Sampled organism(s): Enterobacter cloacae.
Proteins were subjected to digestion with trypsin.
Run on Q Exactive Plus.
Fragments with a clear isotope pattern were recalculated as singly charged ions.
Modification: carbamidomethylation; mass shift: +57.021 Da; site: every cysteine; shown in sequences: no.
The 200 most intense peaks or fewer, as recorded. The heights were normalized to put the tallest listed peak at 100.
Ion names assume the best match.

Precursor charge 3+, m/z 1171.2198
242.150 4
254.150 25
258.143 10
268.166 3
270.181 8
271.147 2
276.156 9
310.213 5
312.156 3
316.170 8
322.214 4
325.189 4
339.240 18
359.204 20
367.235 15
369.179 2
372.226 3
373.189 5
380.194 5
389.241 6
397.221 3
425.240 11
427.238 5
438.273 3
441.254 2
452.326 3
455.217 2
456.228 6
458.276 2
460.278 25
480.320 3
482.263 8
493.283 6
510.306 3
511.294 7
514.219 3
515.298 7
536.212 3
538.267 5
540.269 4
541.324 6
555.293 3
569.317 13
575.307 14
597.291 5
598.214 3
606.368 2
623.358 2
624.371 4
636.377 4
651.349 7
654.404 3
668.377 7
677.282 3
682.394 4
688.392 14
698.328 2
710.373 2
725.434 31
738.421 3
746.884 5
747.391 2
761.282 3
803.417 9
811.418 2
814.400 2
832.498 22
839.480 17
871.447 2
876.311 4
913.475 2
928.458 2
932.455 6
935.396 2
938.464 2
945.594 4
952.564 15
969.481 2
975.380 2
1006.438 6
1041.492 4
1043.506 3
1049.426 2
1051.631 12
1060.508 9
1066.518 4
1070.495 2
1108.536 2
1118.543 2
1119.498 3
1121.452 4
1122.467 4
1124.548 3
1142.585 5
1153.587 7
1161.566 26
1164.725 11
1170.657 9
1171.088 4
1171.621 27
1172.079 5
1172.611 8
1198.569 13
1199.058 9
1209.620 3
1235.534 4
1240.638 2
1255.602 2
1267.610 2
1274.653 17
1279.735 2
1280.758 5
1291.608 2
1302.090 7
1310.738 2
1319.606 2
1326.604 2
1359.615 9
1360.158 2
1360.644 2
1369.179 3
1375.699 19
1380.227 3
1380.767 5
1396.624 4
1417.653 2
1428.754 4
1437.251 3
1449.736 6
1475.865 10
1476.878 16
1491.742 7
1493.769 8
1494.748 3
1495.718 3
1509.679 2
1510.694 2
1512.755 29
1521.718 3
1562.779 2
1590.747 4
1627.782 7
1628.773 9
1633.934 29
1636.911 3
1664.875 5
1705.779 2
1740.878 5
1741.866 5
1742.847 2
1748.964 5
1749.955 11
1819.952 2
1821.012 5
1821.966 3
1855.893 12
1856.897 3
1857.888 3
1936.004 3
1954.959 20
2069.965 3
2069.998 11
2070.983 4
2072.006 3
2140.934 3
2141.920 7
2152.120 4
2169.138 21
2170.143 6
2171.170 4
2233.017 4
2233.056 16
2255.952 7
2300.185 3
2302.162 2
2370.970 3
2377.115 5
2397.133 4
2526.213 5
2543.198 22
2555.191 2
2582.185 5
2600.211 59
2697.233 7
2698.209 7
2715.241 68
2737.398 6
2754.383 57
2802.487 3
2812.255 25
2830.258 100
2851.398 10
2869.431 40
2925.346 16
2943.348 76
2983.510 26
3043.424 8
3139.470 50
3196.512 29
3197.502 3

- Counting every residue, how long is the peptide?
  A total of 31 residues.

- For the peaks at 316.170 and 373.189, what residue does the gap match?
  Gap of 57.019 observed, consistent with residue mass 57.021 for glycine (G).

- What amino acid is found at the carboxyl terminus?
  The residue is lysine (K).

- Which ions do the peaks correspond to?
  internal AIG 242.150; internal GPV 254.150; y2-H2O 258.143; internal IGP 268.166; y2 276.156; internal PVI 310.213; b3 316.170; internal IGPV 367.235; b4 373.189; y3 389.241; internal PVID 425.240; y4 460.278; internal PVIDN(+0.98) 540.269; b6 569.317; y5 575.307; internal PVIDN(+0.98)G 597.291; a7 654.404; b7 682.394; y6 688.392; y7 803.417; y14++ 814.400; y16++ 928.458; y8 932.455; b10 969.481; y9-NH3 1043.506; y9 1060.508; b20++ 1119.498; y10 1161.566; y20++ 1198.569; y11 1274.653; y22-H2O++ 1291.608; y12 1375.699; y13-H2O 1494.748; y13-NH3 1495.718; y13 1512.755; y26++ 1521.718; y14 1627.782; y14 M+1 1628.773; y15 1740.878; y16 1855.893; y16 M+1 1856.897; y16 M+2 1857.888; y17 1954.959; y18 2069.998; y19 2233.056; y21 2543.198; y22-H2O 2582.185; y22 2600.211; y23-H2O 2697.233; y23 2715.241; y24-H2O 2812.255; y24 2830.258; y25-H2O 2925.346; y25 2943.348; y27 3139.470; y28 3196.512; y28 M+1 3197.502

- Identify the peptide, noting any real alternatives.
  * MAIGPVIDN(+0.98)GFYYDVDLDHTLTQEDIDALEK	fairly high, 95%

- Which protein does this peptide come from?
  Threonine--tRNA ligase (thrS, A0AB37VCB6), residues 92 to 122; it is shared, with other genes numbering 1.

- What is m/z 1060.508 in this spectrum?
  It is y9 at m/z 1060.508: the last 9 residues (QEDIDALEK), charge 1+.

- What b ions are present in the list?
  b3, b4, b6, b7, b10 and b20.